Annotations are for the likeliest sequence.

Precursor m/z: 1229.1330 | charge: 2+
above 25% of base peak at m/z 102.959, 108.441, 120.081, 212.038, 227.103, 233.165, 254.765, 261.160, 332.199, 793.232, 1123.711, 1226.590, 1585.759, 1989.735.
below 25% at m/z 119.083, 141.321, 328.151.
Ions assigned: y_11 1226.590; b_2 +IF 261.160; b_3 +A 332.199; a_2 233.165; int(PE) 227.103; int(TPE) 328.151; F immonium 120.081
Proposed sequence: IFATPETLTGSLGVIMESVNYSK
Confidence: possible
Neutral mass: 2456.251 Da

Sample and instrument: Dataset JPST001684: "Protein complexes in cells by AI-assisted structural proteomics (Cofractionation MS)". Taxon: Bacillus subtilis subsp. subtilis str. 168. The sample: strain: 168. The protease here was trypsin. MS used: Q Exactive.